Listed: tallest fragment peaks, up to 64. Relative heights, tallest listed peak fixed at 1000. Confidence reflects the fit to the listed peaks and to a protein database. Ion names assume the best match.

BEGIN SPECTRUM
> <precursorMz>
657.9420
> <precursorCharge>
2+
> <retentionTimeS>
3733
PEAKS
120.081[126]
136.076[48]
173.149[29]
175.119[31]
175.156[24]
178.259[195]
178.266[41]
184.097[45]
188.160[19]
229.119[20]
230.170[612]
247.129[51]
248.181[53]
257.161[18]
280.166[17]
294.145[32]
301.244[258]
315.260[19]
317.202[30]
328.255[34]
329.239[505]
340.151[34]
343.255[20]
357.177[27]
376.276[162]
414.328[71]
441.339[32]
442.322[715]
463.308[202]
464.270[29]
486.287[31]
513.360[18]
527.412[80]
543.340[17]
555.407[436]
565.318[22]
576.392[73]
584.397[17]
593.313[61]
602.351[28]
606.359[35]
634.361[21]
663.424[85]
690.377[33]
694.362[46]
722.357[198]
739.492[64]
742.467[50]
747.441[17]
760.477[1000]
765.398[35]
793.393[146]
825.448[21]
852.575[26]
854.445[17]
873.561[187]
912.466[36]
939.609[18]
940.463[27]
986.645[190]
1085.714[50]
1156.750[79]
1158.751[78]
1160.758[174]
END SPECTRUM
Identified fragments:
tag ion 230.170
a1 301.244
b1 329.239
y1 376.276
a2 414.328
b2 442.322
y2 463.308
a3 527.412
b3 555.407
y3 576.392
y4 663.424
b5 739.492
y5-H2O 742.467
y5 760.477
b6 852.575
y6 873.561
b7 939.609
y7 986.645
Sequence: (+229.16)-VLLPSISK(+229.16)
ID confidence: 0.99
Other candidates: nothing close
PTMs: a TMT 6/10/11-plex tag on the N-terminus and a TMT 6/10/11-plex tag on K8
Calculated mass: 1313.8688 Da
Precursor error: +0.5 ppm
Intensity explained: 68%
Cleavages seen: 7 of 7
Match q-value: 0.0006
Precursor neutral mass: 1313.869 Da

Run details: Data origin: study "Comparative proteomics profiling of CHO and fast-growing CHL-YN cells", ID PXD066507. The sample was obtained from Cricetulus griseus. Recorded for this sample: tmt channels: CHO-K1-IgG cells, CHL-YN-IgG cells, lung tissue (triplicates); fraction: 23. The digest was prepared with trypsin. Fragmentation was carried out by HCD, with Orbitrap Fusion Lumos as the instrument.